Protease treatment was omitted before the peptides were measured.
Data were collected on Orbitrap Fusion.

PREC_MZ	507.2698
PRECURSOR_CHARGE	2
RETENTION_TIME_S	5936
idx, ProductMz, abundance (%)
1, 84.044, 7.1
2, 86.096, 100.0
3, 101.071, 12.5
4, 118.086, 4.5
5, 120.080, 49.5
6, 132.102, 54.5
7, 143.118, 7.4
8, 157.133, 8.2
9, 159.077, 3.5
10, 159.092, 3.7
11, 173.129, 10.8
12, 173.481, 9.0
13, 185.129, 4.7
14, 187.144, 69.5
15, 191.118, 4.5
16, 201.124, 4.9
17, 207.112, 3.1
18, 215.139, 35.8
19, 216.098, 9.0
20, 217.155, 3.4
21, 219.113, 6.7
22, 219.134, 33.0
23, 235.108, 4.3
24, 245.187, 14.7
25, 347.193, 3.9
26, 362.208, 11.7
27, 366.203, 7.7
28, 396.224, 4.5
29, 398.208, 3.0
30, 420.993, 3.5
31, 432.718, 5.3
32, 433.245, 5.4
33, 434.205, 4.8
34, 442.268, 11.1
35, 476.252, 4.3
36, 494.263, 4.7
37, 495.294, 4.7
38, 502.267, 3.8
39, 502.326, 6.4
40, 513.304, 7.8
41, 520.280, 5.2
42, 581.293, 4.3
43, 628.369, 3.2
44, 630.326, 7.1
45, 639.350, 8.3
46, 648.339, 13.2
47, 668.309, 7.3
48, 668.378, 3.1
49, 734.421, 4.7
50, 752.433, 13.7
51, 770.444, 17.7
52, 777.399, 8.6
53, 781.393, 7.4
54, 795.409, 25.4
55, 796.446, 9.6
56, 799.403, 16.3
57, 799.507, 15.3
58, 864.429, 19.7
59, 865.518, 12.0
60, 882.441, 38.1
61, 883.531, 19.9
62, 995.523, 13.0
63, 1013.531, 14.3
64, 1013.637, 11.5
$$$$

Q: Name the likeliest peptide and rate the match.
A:
#1 TLFASQFSL, probability 0.99

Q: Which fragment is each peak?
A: immonium Q-NH3 84.044 | immonium L/I 86.096 | immonium Q 101.071 | immonium F 120.080 | y1 132.102 | int. AS 159.077 | a2 187.144 | int. FA-CO 191.118 | y2-H2O 201.124 | int. FS-CO 207.112 | b2 215.139 | int. SQ 216.098 | int. FA 219.113 | y2 219.134 | int. FS 235.108 | b3 362.208 | y3 366.203 | b4 433.245 | int. FASQ 434.205 | y4-H2O 476.252 | y4 494.263 | b5-H2O 502.267 | b5 520.280 | y5 581.293 | b6-H2O 630.326 | b6 648.339 | b7-H2O 777.399 | y7-H2O 781.393 | b7 795.409 | y7 799.403 | b8-H2O 864.429 | b8 882.441 | precursor 1013.531

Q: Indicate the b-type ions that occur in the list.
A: b2, b3, b4, b5, b6, b7 and b8.